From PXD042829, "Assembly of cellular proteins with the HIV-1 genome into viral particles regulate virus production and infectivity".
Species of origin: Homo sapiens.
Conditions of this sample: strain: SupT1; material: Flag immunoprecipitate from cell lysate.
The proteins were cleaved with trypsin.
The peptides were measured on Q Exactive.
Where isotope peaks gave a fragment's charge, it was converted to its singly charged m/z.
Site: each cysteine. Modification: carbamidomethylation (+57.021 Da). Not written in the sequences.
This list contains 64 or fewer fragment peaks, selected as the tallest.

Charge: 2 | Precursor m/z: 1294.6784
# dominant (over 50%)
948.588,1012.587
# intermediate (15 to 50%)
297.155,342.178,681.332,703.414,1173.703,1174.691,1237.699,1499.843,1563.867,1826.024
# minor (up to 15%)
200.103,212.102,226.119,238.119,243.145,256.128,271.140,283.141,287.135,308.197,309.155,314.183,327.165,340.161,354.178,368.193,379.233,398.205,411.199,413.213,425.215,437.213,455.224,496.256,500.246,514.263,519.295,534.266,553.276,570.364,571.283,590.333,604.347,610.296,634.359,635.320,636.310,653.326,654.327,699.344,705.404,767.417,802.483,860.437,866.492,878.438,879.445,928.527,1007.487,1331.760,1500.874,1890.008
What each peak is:
  634.359 y6+
  705.404 y7+
  1012.587 y10+
  1237.699 y13+
  1563.867 y17+
  1890.008 y21+
  200.103 b3+
  271.140 b4+
  342.178 b5+
  413.213 b6+
  514.263 b7+
  571.283 b8+
  699.344 b9+
  570.364 y6-CH4SO+
  948.588 y10-CH4SO+
  1173.703 y13-CH4SO+
  1826.024 y21-CH4SO+
  496.256 b7-H2O+
  553.276 b8-H2O+
  681.332 b9-H2O+
  1007.487 b13-H2O+
  243.145 a4+
  314.183 a5+
  226.119 int PAG
  238.119 int PGT-H2O
  256.128 int PGT
  283.141 int GQP
  287.135 int TGQ
  297.155 int APAG
  308.197 int PPL
  327.165 int PGTA
  340.161 int GQPG
  379.233 int APPL
Top hit: GAAAAATGQPGTAPAGTPGAPPLAGM[Oxidation]AIVK
Match confidence: 90%
Modifications: oxidation on M26 | Elemental formula: C112H186N32O36S | Monoisotopic mass: 2587.3428 Da | Share of listed intensity explained: 69% | Bonds covered: 12 of 29 | Protein match: Transcription intermediary factor 1-beta (TRIM28, Q13263) | Observed mass: 2587.342 Da | Order taken from the database: G1-A3, P10-A13, P14-T17, P18-A20, P21-L23, G25-K30